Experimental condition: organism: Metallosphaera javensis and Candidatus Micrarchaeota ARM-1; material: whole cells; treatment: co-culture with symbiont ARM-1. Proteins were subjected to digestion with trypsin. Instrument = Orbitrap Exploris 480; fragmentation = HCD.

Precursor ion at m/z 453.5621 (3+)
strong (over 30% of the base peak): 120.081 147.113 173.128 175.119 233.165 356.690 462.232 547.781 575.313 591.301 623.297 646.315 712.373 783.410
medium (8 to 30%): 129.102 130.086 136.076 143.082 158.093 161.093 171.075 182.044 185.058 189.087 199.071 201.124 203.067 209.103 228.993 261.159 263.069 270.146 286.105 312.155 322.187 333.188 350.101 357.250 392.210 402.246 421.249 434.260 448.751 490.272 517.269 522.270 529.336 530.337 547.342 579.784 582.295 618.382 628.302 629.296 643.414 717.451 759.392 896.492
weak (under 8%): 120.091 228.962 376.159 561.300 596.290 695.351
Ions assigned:
* 712.373 = y6
* 591.301 = y11-CH4SO(2+)
* 783.410 = y7
* 575.313 = y5
* 173.128 = a2
* 623.297 = y11(2+)
* 462.232 = y4
* 356.690 = y6(2+)
* 175.119 = y1
* 547.781 = y10-CH4SO(2+)
* 350.101 = int(SDM(+15.99))
* 896.492 = y8
* 490.272 = y9-CH4SO(2+)
* 392.210 = y7(2+)
* 333.188 = y3
* 201.124 = b2
* 448.751 = y8(2+)
* 522.270 = y9(2+)
* 579.784 = y10(2+)
* 322.187 = int(LAH)
* 629.296 = b6-H2O
* 158.093 = y1-NH3
* 695.351 = y6-NH3
Putative IDs:
#1 LSDM(+15.99)LAHLESAR [99%]
Elemental formula: C56H95N17O20S; Theoretical neutral mass: 1357.6660 Da; Mass error: -1.1 ppm; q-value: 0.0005; Neutral mass: 1357.664 Da